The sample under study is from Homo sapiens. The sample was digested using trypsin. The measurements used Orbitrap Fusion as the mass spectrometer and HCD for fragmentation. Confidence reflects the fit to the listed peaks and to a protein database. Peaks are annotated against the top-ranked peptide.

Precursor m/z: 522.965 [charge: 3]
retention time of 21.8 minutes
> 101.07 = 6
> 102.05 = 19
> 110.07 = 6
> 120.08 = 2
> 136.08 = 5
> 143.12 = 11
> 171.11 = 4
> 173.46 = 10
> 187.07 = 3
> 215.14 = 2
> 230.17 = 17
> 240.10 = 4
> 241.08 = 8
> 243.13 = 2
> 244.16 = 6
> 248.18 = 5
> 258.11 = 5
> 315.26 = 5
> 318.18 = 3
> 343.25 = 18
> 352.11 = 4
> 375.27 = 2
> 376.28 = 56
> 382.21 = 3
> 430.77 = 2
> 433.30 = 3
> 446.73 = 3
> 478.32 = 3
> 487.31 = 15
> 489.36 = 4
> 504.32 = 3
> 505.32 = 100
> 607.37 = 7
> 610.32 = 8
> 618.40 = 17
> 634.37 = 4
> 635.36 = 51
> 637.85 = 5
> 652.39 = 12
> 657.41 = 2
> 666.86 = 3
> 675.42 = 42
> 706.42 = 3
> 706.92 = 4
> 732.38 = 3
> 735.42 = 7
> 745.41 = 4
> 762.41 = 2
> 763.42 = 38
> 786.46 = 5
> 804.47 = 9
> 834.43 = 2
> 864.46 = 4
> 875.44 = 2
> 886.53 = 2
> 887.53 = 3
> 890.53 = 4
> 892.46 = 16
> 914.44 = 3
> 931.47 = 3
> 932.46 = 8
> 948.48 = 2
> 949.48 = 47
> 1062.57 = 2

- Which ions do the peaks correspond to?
  Imm-Q (101.07), Imm-E (102.05), Imm-Y (136.08), internal GL-CO (143.12), internal GL (171.11), internal EG (187.07), internal LE-CO (215.14), tag ion (230.17), internal EQ-H2O (240.10), internal LE (243.13), y2-H2O^2 (244.16), internal EQ (258.11), a1 (315.26), b1 (343.25), y1 (376.28), a2 (478.32), y2-H2O (487.31), y2 (505.32), a3 (607.37), y3 (618.40), b3 (635.36), y4-H2O (657.41), y4 (675.42), a4 (735.42), b4-H2O (745.41), b4 (763.42), y5-H2O (786.46), y5 (804.47), a5 (864.46), b5-NH3 (875.44), b5 (892.46), b6-H2O (931.47), b6-NH3 (932.46), b6 (949.48), b7 (1062.57)

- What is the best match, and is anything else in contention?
  (+229.16)-IYEQEGLEK(+229.16) (0.99)